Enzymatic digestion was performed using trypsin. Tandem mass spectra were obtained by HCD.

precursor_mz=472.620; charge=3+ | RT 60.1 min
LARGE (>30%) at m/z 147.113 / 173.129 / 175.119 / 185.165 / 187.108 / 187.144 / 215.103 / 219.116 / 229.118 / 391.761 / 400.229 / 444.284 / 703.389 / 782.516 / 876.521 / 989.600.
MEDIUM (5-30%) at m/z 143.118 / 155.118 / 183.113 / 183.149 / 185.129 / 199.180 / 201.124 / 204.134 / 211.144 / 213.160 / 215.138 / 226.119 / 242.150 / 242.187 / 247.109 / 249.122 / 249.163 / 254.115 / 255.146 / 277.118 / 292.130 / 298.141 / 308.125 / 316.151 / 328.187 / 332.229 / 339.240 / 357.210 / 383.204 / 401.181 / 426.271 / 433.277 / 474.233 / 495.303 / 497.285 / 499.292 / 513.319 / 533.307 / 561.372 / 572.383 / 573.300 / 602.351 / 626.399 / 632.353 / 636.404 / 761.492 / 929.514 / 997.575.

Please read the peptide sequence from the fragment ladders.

Precursor: m/z 472.620; charge: 3+; neutral mass: 1414.838 Da.

The y series goes from the C-terminus, and its starting value is water plus a proton (19.018):
y1 147.113: +128.095 = K
y2 204.134: +57.021 = G
y3 332.229: +128.095 = K
y4 433.277: +101.048 = T
y5 561.372: +128.095 = K
y7 761.492: +200.120 = a gap consistent with L/I + S, or T + V
y8 876.521: +115.029 = D
y9 989.600: +113.079 = L/I
Remaining mass between the last y ion and MH+: 426.25 = a stretch of undetermined residues

The b ladder begins at 1.007 (a proton) and is read from the N-terminus:
b2 213.160: +212.153 = a gap consistent with L/I + V
b3 328.187: +115.027 = D

Given the precursor mass, the b ion at 328.187 and the y ion at 989.600 break bonds that are 99.07 apart: V

Reading, N- to C-terminus: (212.153 Da)DVLD(200.120 Da)KTKGK (unresolved stretches are given as masses). Leu and Ile weigh the same, so both are written L.

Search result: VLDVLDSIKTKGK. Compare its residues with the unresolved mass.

- VL: calculated 212.152, observed 212.153
- SI: calculated 200.116, observed 200.120
Whole peptide: calculated 1414.840 Da, measured 1414.838.

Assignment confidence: secure, 99%
Matched peaks: 185.165 -> a2 | 187.108 -> y2-NH3 | 876.521 -> y8 | 989.600 -> y9 | 147.113 -> y1 | 328.187 -> b3 | 495.303 -> y9(2+) | 561.372 -> y5 | 761.492 -> y7 | 433.277 -> y4 | 602.351 -> y11(2+) | 213.160 -> b2 | 204.134 -> y2 | 316.151 -> int LDS | 332.229 -> y3 | 298.141 -> int LDS-H2O
Probably mixed in: SGYLAGDKLLPQR/3 at m/z 473.26, with 175.119 -> y1 | 308.125 -> b3 | 400.229 -> y3 | 626.399 -> y5 | 997.575 -> y9